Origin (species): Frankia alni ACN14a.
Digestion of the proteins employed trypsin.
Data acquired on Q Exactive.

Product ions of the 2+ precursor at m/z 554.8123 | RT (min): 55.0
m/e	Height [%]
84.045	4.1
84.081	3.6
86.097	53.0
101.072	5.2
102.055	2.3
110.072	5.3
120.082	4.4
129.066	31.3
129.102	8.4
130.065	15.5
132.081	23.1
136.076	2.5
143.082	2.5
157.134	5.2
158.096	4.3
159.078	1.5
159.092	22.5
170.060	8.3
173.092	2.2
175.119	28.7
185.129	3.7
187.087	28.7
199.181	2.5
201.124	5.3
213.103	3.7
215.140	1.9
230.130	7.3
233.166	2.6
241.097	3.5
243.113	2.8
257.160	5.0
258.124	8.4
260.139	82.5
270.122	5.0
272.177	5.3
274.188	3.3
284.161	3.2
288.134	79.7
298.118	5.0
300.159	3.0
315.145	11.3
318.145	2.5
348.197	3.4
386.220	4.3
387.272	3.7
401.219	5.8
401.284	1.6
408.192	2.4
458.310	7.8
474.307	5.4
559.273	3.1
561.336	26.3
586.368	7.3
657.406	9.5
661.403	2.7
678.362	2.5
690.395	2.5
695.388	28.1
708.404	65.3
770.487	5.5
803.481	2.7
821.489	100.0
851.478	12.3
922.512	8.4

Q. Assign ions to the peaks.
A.
- y1 +R, 175.119
- y2 +V, 274.188
- y4 +TV, 474.307
- y5 +S, 561.336
- y6 +F, 708.404
- y7 +L, 821.489
- b2 +TW, 288.134
- b3 +L, 401.219
- y2-NH3, 257.160
- y6-H2O, 690.395
- y7-H2O, 803.481
- b2-H2O, 270.122
- a2, 260.139
- internal TV, 201.124
- immonium L/I, 86.097
- immonium F, 120.082
- immonium W, 159.092

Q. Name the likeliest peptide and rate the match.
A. TWLFSTVVR [confident, 99%]
Likely also present: WAGVPFYLR, 2+, precursor 554.80. Ions: b2 258.124, b3 315.145, y5 695.388, y7 851.478, y8 922.512